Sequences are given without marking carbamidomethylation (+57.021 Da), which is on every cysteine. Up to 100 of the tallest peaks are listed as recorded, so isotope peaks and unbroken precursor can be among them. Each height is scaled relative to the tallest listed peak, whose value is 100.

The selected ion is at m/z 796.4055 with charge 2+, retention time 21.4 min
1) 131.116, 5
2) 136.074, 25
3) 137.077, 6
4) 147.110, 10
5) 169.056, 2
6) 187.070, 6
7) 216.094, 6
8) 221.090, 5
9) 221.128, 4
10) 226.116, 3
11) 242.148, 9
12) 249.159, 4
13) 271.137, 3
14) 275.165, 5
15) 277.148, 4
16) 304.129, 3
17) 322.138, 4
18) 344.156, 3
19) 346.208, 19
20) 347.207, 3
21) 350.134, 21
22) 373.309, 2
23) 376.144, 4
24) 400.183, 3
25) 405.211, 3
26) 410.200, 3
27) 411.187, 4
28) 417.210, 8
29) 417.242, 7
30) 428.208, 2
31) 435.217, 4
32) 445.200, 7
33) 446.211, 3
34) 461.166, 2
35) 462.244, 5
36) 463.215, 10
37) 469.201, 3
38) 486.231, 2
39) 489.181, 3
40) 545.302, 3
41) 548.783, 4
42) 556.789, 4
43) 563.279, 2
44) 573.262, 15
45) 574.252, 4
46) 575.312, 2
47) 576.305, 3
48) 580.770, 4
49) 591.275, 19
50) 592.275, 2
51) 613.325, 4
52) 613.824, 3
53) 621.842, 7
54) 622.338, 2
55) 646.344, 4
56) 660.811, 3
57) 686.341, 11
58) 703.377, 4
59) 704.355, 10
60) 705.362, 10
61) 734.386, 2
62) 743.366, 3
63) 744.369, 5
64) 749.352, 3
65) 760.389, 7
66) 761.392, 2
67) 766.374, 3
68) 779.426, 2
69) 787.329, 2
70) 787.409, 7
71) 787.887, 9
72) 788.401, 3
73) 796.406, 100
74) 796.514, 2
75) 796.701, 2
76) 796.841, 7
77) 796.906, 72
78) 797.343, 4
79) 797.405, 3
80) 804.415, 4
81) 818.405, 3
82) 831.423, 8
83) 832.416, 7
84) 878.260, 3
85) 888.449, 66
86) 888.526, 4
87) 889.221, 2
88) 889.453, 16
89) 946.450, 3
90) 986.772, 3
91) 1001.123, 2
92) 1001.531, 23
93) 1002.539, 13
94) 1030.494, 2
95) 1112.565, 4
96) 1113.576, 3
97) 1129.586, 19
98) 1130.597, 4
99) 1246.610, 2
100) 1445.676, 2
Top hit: EGYLQIGANTQAAQK
Certainty: 0.99
PTMs: none
Formula: C68H110N20O24
Monoisotopic mass: 1590.8002 Da
Precursor error: -2.3 ppm
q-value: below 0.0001
From protein: Liver carboxylesterase 1 (CES1, P23141)
Protein's organism: Homo sapiens
Residues the ladder does not order: E1-G2
Peak assignments:
796.406: p 2+
888.449: y9
136.074: immonium Y
1001.531: y10
350.134: b3
591.275: b5
346.208: y3
1129.586: y11
889.453: y9 M+1
573.262: b5-H2O
1002.539: y10 M+1
686.341: b6-H2O
147.110: y1
704.355: b6
705.362: b6 M+1
463.215: b4
787.887: p-NH3 2+
242.148: int LQ
831.423: y8
787.409: p-H2O 2+
621.842: y12 2+
832.416: b8
760.389: y7
417.242: y4
445.200: b4-H2O
187.070: b2
137.077: immonium Y M+1
216.094: int NT
221.090: int GY
275.165: y2
1112.565: y11-NH3
556.789: y11-NH3 2+
1130.597: y11 M+1
574.252: b5-NH3
322.138: a3
646.344: y6
703.377: y13 2+
804.415: a8
613.325: y12-NH3 2+
545.302: y5
613.824: y12-NH3 2+ M+1
271.137: int QAA
946.450: b9
344.156: int NTQ
743.366: b7-H2O
1113.576: y11-NH3 M+1
405.211: int YLQ
563.279: a5
592.275: b5 M+1
761.392: y7 M+1
1246.610: b12
1030.494: b10-NH3
1445.676: b14

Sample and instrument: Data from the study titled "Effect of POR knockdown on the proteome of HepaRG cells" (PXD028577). Species sampled: Homo sapiens. Conditions of this sample: strain: HepaRG; material: differentiated HepaRG cells. Digestion enzyme: trypsin. MS used: 6550 iFunnel Q-TOF LC/MS.